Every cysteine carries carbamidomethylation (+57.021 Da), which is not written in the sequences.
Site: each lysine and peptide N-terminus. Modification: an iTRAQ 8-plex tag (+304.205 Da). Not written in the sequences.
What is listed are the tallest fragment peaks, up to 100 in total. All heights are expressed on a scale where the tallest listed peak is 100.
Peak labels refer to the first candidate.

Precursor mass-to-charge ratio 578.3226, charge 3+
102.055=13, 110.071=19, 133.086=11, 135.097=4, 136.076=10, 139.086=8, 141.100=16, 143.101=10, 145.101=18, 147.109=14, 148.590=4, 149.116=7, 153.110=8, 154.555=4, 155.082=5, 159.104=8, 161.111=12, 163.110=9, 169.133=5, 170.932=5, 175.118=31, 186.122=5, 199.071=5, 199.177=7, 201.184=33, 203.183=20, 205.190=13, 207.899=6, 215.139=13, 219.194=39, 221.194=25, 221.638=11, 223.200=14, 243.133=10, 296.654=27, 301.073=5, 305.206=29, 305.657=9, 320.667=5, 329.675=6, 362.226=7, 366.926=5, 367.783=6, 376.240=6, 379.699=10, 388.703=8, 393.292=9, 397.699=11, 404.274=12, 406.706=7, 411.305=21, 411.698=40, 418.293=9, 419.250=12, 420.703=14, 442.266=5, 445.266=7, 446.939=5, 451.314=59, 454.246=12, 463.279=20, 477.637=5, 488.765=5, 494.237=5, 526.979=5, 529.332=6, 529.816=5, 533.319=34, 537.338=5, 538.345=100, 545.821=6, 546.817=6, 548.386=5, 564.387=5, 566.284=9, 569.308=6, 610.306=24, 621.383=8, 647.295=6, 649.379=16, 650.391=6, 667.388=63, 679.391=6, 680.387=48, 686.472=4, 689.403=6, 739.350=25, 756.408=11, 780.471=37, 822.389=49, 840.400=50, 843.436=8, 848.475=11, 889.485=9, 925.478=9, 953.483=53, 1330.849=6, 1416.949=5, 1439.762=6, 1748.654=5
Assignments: y1 451.314; y2 538.345; y3 667.388; y4 780.471; b2 463.279; b3 610.306; b4 739.350; b5 840.400; b6 953.483; y3-H2O 649.379; b2-H2O 445.266; b5-H2O 822.389; b6-CH4SO 889.485; imm E 102.055
Peptide candidates: {"GTM(ox)ETLLESK": "confident"}
Modified residues: oxidation on M3
Formula: C60[13C]14H129N17[15N]2O25S
Calculated mass: 1731.9538 Da
Precursor mass error: -4.5 ppm
Matched intensity: 36%
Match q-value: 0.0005
Protein: phosphoenolpyruvate carboxylase (ptpepc1, F1SXA1)
Taxon: Phaeodactylum tricornutum

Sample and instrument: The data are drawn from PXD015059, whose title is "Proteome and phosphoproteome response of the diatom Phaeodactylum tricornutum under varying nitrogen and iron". The analysed material came from Phaeodactylum tricornutum. Conditions of this sample: material: cells. The proteins were cleaved with trypsin. Acquired on LTQ Orbitrap Velos.